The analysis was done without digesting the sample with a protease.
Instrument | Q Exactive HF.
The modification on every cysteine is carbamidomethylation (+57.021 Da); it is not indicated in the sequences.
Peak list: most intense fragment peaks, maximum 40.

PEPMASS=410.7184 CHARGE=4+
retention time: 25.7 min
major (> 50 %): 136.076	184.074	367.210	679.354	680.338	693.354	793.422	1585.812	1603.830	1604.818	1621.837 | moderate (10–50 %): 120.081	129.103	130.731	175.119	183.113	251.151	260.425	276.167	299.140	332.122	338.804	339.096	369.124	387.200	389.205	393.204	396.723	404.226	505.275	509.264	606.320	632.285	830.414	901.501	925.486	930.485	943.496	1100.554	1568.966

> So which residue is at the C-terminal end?
Arginine, written R.

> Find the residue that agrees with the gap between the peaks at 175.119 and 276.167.
The difference is 101.048, which corresponds to threonine (T), residue mass 101.048.

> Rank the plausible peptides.
QVRPTDLHSTTQTR
Assignment confidence: 99%
Other contenders: n/a

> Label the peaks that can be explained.
y1 (175.119), LH internal (251.151), y2 (276.167), b3-NH3 (367.210), y10³⁺ (387.200), b7-H2O²⁺ (396.723), y3 (404.226), y4 (505.275), b9-NH3²⁺ (509.264), y5 (606.320), b6-H2O (679.354), b6-NH3 (680.338), y6 (693.354), b7-NH3 (793.422), y7 (830.414), y8-H2O (925.486), b8-NH3 (930.485), y8 (943.496)

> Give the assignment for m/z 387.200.
Identity of m/z 387.200: y10³⁺ - the last 10 residues (TDLHSTTQTR), charge 3+.